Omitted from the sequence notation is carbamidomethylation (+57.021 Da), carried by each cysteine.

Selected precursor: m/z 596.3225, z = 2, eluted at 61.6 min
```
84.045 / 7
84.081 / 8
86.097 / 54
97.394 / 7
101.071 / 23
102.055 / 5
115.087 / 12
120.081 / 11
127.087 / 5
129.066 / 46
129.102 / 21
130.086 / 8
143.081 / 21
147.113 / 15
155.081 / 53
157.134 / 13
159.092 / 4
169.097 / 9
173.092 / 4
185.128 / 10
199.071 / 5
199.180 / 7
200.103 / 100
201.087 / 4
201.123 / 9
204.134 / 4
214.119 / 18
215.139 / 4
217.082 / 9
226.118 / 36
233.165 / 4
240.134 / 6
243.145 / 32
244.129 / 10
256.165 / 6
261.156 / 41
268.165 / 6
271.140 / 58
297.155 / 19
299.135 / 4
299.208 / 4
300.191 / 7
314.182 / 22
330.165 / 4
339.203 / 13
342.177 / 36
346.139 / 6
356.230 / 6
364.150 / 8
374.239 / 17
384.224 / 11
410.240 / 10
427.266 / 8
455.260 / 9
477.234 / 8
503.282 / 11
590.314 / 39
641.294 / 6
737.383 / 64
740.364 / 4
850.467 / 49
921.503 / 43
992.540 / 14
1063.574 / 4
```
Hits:
  GAAAALFSEINK, probability 99%
PTMs: none
Formula: C53H86N14O17
Matched intensity: 79%
Cleavages seen: 10 of 11
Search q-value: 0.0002
Source protein: Adenylyl cyclase-associated protein (PLOB_00029836, A0ABN8NUV2)
Residues: 246-257
Protein's organism: Porites lobata
Assigned peaks:
200.103 → b3
737.383 → y6
271.140 → b4
86.097 → immonium L/I
850.467 → y7
129.066 → b2
921.503 → y8
261.156 → y2
590.314 → y5
342.177 → b5
243.145 → y2-H2O
101.071 → a2
314.182 → a5
129.102 → y1-H2O
143.081 → int. AA
214.119 → int. AAA
374.239 → y3
147.113 → y1
992.540 → y9
157.134 → int. AL-CO
115.087 → int. AA-CO
503.282 → y4
120.081 → immonium F
185.128 → int. AL
244.129 → y2-NH3
217.082 → int. SE
455.260 → b6
130.086 → y1-NH3
427.266 → a6
477.234 → int. LFSE
84.081 → immonium K-NH3
364.150 → int. FSE
84.045 → immonium E-H2O
356.230 → y3-H2O
256.165 → int. AAL
346.139 → int. FSE-H2O
102.055 → immonium E
199.071 → int. SE-H2O
330.165 → int. SEI
1063.574 → y10

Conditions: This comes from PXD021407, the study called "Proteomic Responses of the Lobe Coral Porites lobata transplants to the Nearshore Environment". Organism: Porites lobata. Sample details: material: coral fragment; extract: host S9 post-mitochondrial protein fraction, tryptic digest. Peptides were produced with trypsin as the protease. The mass spectrometer used was Q Exactive, with HCD as the fragmentation method.